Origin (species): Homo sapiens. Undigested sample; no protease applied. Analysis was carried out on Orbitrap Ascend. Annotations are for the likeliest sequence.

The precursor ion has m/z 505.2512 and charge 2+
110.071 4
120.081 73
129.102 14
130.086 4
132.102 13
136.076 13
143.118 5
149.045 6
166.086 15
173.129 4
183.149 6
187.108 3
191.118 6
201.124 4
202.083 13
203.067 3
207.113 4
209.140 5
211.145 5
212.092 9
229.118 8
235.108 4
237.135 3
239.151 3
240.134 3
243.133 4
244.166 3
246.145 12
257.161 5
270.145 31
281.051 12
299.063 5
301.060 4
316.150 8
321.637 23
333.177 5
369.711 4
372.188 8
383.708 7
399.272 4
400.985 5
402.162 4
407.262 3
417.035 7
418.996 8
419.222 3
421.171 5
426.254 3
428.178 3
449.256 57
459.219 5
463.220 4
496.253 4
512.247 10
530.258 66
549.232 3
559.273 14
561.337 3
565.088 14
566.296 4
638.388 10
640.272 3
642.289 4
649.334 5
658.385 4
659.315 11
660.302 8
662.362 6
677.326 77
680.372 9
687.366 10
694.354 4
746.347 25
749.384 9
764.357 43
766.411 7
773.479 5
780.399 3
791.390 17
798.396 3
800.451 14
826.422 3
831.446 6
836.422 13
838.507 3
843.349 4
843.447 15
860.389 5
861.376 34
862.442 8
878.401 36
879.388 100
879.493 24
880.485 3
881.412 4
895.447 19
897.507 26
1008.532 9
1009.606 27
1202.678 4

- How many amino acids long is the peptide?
  9 residues long.

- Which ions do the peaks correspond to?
  132.102 y1 +L | 246.145 y2 +N | 333.177 y3 +S | 257.161 b2 +KQ | 372.188 b3 +D | 459.219 b4 +S | 530.258 b5 +A | 677.326 b6 +F | 764.357 b7 +S | 878.401 b8 +N | 229.118 y2-NH3 | 316.150 y3-NH3 | 463.220 y4-NH3 | 239.151 b2-H2O | 240.134 b2-NH3 | 512.247 b5-H2O | 659.315 b6-H2O | 660.302 b6-NH3 | 746.347 b7-H2O | 860.389 b8-H2O | 861.376 b8-NH3 | 649.334 a6 | 402.162 internal QDSA | 421.171 internal DSAF | 120.081 F immonium

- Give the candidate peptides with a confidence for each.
  KQDSAFSNL
Assignment confidence: high, 99%

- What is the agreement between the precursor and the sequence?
  Using the theoretical m/z of 505.2511, one obtains an error of +0.2 ppm.